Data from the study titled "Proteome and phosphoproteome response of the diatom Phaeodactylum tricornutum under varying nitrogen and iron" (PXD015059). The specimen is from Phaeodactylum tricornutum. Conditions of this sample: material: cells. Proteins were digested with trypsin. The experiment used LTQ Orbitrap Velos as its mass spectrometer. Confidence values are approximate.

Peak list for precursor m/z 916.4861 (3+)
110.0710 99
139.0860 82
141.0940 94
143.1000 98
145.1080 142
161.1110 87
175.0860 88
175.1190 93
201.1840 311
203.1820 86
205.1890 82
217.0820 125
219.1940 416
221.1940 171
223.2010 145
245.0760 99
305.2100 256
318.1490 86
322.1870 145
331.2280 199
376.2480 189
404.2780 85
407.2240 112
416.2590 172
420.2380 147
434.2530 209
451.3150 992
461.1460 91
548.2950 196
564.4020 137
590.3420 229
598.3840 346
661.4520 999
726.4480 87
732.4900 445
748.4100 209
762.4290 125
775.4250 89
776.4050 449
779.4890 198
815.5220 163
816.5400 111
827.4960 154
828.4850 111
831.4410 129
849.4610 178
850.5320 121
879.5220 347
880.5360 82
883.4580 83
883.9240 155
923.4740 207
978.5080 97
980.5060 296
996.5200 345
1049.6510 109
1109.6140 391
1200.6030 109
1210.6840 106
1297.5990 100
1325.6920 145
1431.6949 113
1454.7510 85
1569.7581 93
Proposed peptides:
#1 (+304.21)-EGVATSFITDEDEGIM(+15.99)APLK(+304.21) (prob. 99%)
Modifications: an iTRAQ 8-plex tag on the N-terminus, oxidation on M16 and an iTRAQ 8-plex tag on K20 | Calculated mass: 2746.4196 Da | Share of listed intensity explained: 48% | Backbone bonds with an ion: 16 of 19 | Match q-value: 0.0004 | Source protein: RNA helicase (PTTT1_LOCUS9386, A0A8J9S1R7) | Residues: 413-432 | Measured neutral mass: 2746.436 Da | Order not fixed by the main ion series: G2-V3, A4-T5, G14-I15
Labelled peaks:
110.0710 99 ?
139.0860 82 ?
141.0940 94 ?
143.1000 98 ?
145.1080 142 ?
161.1110 87 ?
175.0860 88 ?
175.1190 93 ?
201.1840 311 ?
203.1820 86 ?
205.1890 82 ?
217.0820 125 internal-TD
219.1940 416 ?
221.1940 171 ?
223.2010 145 ?
245.0760 99 internal-DE
305.2100 256 intact tag
318.1490 86 internal-GIM(+15.99)
322.1870 145 ?
331.2280 199 y3 2+
376.2480 189 ?
404.2780 85 ?
407.2240 112 ?
416.2590 172 ?
420.2380 147 ?
434.2530 209 b1
451.3150 992 y1
461.1460 91 ?
548.2950 196 ?
564.4020 137 y2
590.3420 229 b3
598.3840 346 ?
661.4520 999 y3
726.4480 87 ?
732.4900 445 y4
748.4100 209 ?
762.4290 125 b5
775.4250 89 ?
776.4050 449 ?
779.4890 198 ?
815.5220 163 ?
816.5400 111 ?
827.4960 154 ?
828.4850 111 ?
831.4410 129 b6-H2O
849.4610 178 b6
850.5320 121 ?
879.5220 347 y5
880.5360 82 ?
883.4580 83 ?
883.9240 155 ?
923.4740 207 ?
978.5080 97 b7-H2O
980.5060 296 ?
996.5200 345 b7
1049.6510 109 y7
1109.6140 391 b8
1200.6030 109 ?
1210.6840 106 b9
1297.5990 100 ?
1325.6920 145 b10
1431.6949 113 ?
1454.7510 85 b11
1569.7581 93 b12